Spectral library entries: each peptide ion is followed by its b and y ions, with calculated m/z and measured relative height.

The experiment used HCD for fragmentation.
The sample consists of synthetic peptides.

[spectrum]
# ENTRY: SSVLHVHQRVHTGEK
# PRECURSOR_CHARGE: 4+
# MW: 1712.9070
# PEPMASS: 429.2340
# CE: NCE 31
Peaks
147.113 | 24 [y1]
175.071 | 24 [b2]
274.140 | 2 [b3]
276.155 | 4 [y2]
276.156 | 4 [y7³⁺]
333.177 | 9 [y3]
364.528 | 5 [y9³⁺]
413.730 | 3 [y7²⁺]
434.225 | 14 [y4]
443.237 | 100 [y11³⁺]
477.759 | 14 [y8²⁺]
480.260 | 2 [b13³⁺]
480.932 | 76 [y12³⁺]
513.955 | 40 [y13³⁺]
523.274 | 4 [b14³⁺]
542.966 | 44 [y14³⁺]
546.289 | 70 [y9²⁺]
571.283 | 5 [y5]
595.823 | 88 [y10²⁺]
664.353 | 74 [y11²⁺]
670.352 | 3 [y6]
720.895 | 38 [y12²⁺]
826.453 | 3 [y7]
954.512 | 5 [y8]
1091.570 | 9 [y9]

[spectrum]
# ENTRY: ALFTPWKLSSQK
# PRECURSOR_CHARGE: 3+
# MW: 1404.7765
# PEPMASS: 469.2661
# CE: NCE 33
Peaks
147.113 | 26 [y1]
185.128 | 19 [b2]
275.171 | 6 [y2]
362.203 | 11 [y3]
438.751 | 10 [y7²⁺]
449.235 | 26 [y4]
487.277 | 100 [y8²⁺]
537.801 | 24 [y9²⁺]
562.320 | 35 [y5]
611.335 | 7 [y10²⁺]
690.414 | 46 [y6]
876.494 | 31 [y7]
973.547 | 54 [y8]
1074.594 | 4 [y9]

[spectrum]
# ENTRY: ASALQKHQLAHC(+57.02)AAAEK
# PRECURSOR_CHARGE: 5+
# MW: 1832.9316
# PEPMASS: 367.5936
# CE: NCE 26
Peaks
147.113 | 29 [y1]
159.076 | 38 [b2]
230.114 | 1 [b3]
276.155 | 11 [y2]
325.152 | 16 [y6²⁺]
343.198 | 1 [b4]
347.193 | 21 [y3]
393.682 | 15 [y7²⁺]
395.888 | 6 [b11³⁺]
412.536 | 10 [y11³⁺]
418.230 | 31 [y4]
429.200 | 12 [y8²⁺]
432.738 | 1 [b8²⁺]
449.231 | 13 [b12³⁺]
455.235 | 15 [y12³⁺]
472.910 | 11 [b13³⁺]
485.742 | 9 [y9²⁺]
489.267 | 23 [y5]
496.589 | 6 [b14³⁺]
497.921 | 16 [y13³⁺]
535.616 | 100 [y14³⁺]
549.772 | 9 [y10²⁺]
559.295 | 29 [y15³⁺]
593.328 | 7 [b11²⁺]
618.301 | 35 [y11²⁺]
649.297 | 23 [y6]
673.343 | 8 [b12²⁺]
682.349 | 21 [y12²⁺]
708.862 | 7 [b13²⁺]
744.380 | 9 [b14²⁺]
746.378 | 5 [y13²⁺]
786.356 | 6 [y7]
857.393 | 5 [y8]
970.477 | 3 [y9]
1098.536 | 1 [y10]

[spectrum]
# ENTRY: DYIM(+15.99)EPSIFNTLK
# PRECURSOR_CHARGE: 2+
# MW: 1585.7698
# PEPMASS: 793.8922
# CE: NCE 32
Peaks
147.113 | 5 [y1]
260.197 | 4 [y2]
279.098 | 58 [b2]
361.245 | 6 [y3]
392.182 | 27 [b3]
460.266 | 7 [y8²⁺]
475.287 | 12 [y4]
539.217 | 11 [b4]
598.305 | 2 [y10²⁺]
622.356 | 21 [y5]
654.847 | 2 [y11²⁺]
668.260 | 3 [b5]
735.440 | 5 [y6]
822.472 | 8 [y7]
919.525 | 100 [y8]
1048.567 | 29 [y9]
1195.603 | 22 [y10]
1308.687 | 3 [y11]

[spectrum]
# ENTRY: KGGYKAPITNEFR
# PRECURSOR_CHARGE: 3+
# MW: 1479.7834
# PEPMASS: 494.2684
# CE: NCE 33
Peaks
136.074 | 13 [Y immonium]
175.119 | 22 [y1]
186.124 | 2 [b2]
226.119 | 7 [y3²⁺]
267.655 | 1 [b5²⁺]
303.174 | 5 [b6²⁺]
322.187 | 32 [y2]
333.664 | 2 [y5²⁺]
351.700 | 22 [b7²⁺]
406.208 | 15 [b4]
408.242 | 10 [b8²⁺]
438.732 | 30 [y7²⁺]
451.230 | 10 [y3]
458.766 | 1 [b9²⁺]
474.251 | 3 [y8²⁺]
515.788 | 1 [b10²⁺]
534.303 | 13 [b5]
538.298 | 5 [y9²⁺]
565.273 | 31 [y4]
605.341 | 14 [b6]
666.321 | 100 [y5]
676.852 | 19 [y12²⁺]
779.405 | 21 [y6]
876.457 | 50 [y7]
947.495 | 15 [y8]

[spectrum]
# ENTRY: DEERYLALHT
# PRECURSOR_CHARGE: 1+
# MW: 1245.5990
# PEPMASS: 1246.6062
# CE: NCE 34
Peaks
245.077 | 12 [b2]
257.124 | 66 [y2]
370.208 | 21 [y3]
374.119 | 11 [b3]
441.246 | 22 [y4]
530.221 | 50 [b4]
554.330 | 12 [y5]
693.284 | 16 [b5]
717.393 | 14 [y6]
806.368 | 17 [b6]
873.494 | 50 [y7]
877.405 | 31 [b7]
990.489 | 36 [b8]
1002.537 | 98 [y8]
1127.548 | 100 [b9]
1131.579 | 91 [y9]

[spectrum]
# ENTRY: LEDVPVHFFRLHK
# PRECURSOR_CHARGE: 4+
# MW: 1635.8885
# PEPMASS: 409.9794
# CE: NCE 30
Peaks
147.113 | 15 [y1]
243.134 | 12 [b2]
284.172 | 5 [y2]
328.856 | 2 [y7³⁺]
358.161 | 6 [b3]
394.229 | 25 [y9³⁺]
397.256 | 2 [y3]
424.250 | 7 [y6²⁺]
427.252 | 1 [y10³⁺]
457.229 | 3 [b4]
492.780 | 86 [y7²⁺]
542.314 | 20 [y8²⁺]
553.357 | 4 [y4]
590.841 | 100 [y9²⁺]
640.375 | 9 [y10²⁺]
697.888 | 4 [y11²⁺]
700.425 | 20 [y5]
847.494 | 34 [y6]
984.553 | 16 [y7]
1083.621 | 3 [y8]

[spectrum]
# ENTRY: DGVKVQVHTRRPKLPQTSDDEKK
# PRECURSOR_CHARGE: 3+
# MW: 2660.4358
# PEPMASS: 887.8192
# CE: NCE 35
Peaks
147.113 | 49 [y1]
173.056 | 4 [b2]
272.124 | 7 [b3]
275.208 | 50 [y2]
400.219 | 3 [b4]
404.250 | 25 [y3]
499.287 | 14 [b5]
519.277 | 21 [y4]
627.346 | 5 [b6]
634.304 | 3 [y5]
638.865 | 13 [b11²⁺]
726.414 | 4 [b7]
751.439 | 5 [b13²⁺]
807.981 | 9 [b14²⁺]
849.468 | 32 [y14²⁺]
863.473 | 5 [b8]
920.537 | 8 [b16²⁺]
1014.577 | 16 [b18²⁺]
1047.495 | 11 [y9]
1072.090 | 69 [b19²⁺]
1082.085 | 9 [y18²⁺]
1120.622 | 11 [b10]
1129.604 | 100 [b20²⁺]
1131.619 | 11 [y19²⁺]
1194.125 | 46 [b21²⁺]
1195.667 | 9 [y20²⁺]
1258.172 | 20 [b22²⁺]